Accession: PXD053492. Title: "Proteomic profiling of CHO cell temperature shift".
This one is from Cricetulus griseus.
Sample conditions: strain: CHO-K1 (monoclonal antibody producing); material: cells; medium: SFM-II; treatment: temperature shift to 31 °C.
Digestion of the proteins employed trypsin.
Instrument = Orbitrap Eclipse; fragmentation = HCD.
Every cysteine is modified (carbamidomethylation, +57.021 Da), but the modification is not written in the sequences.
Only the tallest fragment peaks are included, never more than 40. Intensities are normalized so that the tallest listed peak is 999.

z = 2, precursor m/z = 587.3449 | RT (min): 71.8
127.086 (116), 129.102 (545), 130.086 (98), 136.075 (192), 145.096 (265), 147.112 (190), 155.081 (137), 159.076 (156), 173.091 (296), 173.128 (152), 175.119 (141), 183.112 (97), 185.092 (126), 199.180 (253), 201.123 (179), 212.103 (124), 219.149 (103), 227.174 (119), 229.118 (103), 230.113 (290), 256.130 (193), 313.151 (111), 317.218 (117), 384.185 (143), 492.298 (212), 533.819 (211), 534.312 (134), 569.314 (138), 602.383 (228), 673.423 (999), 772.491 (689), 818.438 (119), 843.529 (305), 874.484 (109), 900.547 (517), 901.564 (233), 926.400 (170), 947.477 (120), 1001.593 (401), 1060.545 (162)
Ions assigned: {"147.11": "y1 +K", "317.22": "y3 +GL", "602.38": "y6 +TAL", "673.42": "y7 +A", "772.49": "y8 +V", "843.53": "y9 +A", "900.55": "y10 +G", "1001.59": "y11 +T", "173.09": "b2 +AT", "129.10": "y1-H2O", "130.09": "y1-NH3", "492.30": "y11-H2O 2+", "155.08": "b2-H2O", "256.13": "b3-H2O", "313.15": "b4-H2O", "384.19": "b5-H2O", "145.10": "a2", "159.08": "internal TG", "212.10": "internal TGA-H2O", "230.11": "internal TGA"}
Rank 1: ATTGAVATALGLK
How sure: 99%
Mods: none; Molecular formula: C51H92N14O17; Share of listed intensity explained: 67%; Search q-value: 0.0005; Residues whose order the peaks leave open: A1-T2, T8-L10, G11-L12